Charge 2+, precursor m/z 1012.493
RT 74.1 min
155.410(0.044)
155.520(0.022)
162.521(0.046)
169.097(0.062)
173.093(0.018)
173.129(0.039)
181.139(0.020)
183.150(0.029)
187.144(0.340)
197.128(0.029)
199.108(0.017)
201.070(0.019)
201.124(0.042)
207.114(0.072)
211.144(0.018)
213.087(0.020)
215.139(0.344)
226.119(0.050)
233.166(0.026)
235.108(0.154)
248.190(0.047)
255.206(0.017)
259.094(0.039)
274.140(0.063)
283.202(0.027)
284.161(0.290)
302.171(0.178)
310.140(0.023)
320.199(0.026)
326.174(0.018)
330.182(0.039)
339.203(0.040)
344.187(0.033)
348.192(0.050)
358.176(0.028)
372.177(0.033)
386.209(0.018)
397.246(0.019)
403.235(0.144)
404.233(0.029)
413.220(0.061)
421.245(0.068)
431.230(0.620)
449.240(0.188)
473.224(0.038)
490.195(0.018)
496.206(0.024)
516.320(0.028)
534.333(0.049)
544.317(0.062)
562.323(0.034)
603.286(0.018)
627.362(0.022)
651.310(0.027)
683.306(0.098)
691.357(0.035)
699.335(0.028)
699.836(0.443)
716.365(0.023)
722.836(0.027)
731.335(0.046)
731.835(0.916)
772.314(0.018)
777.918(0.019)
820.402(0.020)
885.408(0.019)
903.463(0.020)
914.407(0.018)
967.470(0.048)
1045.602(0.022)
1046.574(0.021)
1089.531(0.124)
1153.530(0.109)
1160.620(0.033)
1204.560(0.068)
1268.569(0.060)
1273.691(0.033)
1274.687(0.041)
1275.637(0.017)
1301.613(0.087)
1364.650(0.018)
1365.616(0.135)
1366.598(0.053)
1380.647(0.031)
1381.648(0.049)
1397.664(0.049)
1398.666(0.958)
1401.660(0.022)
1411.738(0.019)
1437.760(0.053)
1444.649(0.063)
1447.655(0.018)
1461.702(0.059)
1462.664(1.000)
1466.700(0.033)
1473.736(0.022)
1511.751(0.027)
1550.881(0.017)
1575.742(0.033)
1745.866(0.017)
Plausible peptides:
1) TISFIPPDGEFELM[Oxidation]SYR[Label:13C(6)] (confidence 99%)
Formula: C86[13C]6H136N20O29S
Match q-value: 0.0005
Protein: AP-1 complex subunit mu-1 (AP1M1, Q9BXS5)
Organism: Homo sapiens
Observed mass: 2022.971 Da
Peak labels:
181.139 y1
431.230 y3
691.357 y5
820.402 y6
967.470 y7
1153.530 y9
1268.569 y10
1365.616 y11
683.306 y11++
1462.664 y12
731.835 y12++
1575.742 y13
215.139 b2
302.171 b3
449.240 b4
562.323 b5
413.220 y3-H2O
903.463 y7-CH4SO
1089.531 y9-CH4SO
1204.560 y10-CH4SO
1301.613 y11-CH4SO
651.310 y11-CH4SO++
1398.666 y12-CH4SO
1444.649 y12-H2O
699.836 y12-CH4SO++
722.836 y12-H2O++
1511.751 y13-CH4SO
197.128 b2-H2O
284.161 b3-H2O
544.317 b5-H2O
187.144 a2
421.245 a4
534.333 a5
173.129 internal IS-CO
183.150 internal IP-CO
201.124 internal IS
207.114 internal SF-CO
211.144 internal IP
213.087 internal PD
235.108 internal SF
310.140 internal PPD
330.182 internal ISF-H2O
348.192 internal ISF
496.206 internal PPDGE

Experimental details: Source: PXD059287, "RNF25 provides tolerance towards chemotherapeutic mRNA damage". The sample comes from Homo sapiens. Sample details: strain: HAP1; material: cells; dose: 5 µM; time: 4 hours; extract: diGly (ubiquitin remnant) peptide enrichment. The proteins were cleaved with trypsin. Fragment spectra were generated by HCD and measured on Q Exactive Plus.